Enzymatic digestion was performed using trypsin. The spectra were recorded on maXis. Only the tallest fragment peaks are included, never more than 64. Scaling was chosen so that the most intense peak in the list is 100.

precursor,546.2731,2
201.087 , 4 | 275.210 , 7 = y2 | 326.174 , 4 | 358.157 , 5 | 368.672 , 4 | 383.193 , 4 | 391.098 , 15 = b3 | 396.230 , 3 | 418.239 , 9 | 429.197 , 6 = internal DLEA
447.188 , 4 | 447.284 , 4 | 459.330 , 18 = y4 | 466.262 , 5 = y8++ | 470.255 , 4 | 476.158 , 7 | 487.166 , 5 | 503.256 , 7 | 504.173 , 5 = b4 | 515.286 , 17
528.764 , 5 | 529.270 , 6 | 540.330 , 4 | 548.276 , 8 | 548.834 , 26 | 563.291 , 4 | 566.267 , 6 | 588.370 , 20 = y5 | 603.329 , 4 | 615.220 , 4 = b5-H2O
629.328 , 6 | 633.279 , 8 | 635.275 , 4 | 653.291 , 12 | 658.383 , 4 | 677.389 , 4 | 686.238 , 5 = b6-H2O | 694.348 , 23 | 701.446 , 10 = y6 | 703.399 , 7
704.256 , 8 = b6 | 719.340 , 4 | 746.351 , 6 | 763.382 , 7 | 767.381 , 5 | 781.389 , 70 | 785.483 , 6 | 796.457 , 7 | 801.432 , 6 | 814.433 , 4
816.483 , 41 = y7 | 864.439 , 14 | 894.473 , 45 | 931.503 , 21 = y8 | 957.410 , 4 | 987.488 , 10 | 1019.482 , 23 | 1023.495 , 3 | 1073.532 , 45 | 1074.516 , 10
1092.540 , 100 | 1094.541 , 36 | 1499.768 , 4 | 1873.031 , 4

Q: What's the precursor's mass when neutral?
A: In daltons, 1090.532, from (m/z − 1.00728) × 2.

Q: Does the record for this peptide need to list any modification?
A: Yes. The peptide carries the following: carbamidomethylation on C1.

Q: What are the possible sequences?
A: C[Carbamidomethyl]DDLEALKK - 0.99

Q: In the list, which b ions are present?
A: b3, b4 and b6.

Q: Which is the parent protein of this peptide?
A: Integrin beta-1 (ITGB1, P05556), residues 64 to 72.

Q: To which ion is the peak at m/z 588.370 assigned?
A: The peak at m/z 588.370 is the ion y5, which here means the last 5 residues (EALKK), charge 1+.

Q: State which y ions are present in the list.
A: y2, y4, y5, y6, y7 and y8.